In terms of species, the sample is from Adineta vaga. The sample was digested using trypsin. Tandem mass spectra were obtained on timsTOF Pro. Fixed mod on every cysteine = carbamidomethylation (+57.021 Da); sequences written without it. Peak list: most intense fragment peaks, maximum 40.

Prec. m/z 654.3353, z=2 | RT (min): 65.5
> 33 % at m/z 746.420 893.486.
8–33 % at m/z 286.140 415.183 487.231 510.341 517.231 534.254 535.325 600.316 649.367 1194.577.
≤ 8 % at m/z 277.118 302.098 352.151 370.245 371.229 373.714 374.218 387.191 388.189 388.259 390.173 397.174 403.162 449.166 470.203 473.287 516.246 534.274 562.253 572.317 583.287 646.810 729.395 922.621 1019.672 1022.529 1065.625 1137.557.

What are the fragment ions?
277.118 → internal-Q(+0.98)F
286.140 → b3
302.098 → internal-GDQ(+0.98)
370.245 → y3-H2O
371.229 → y3-NH3
373.714 → y6^2
387.191 → a4
388.259 → y3
397.174 → b4-H2O
415.183 → b4
449.166 → internal-GDQ(+0.98)F
487.231 → internal-PNFQ
534.254 → a5
535.325 → y4
562.253 → b5
600.316 → internal-PNFQL
649.367 → y5
729.395 → y6-NH3
746.420 → y6
893.486 → y7
1022.529 → y8
1137.557 → y9
1194.577 → y10

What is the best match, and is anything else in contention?
LGDQ(+0.98)FPNFQLK
How sure: 99%
Next best: none found

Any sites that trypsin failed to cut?
None present.

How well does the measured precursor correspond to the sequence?
Taking 654.3352 as the calculated m/z, the error equals +0.2 ppm.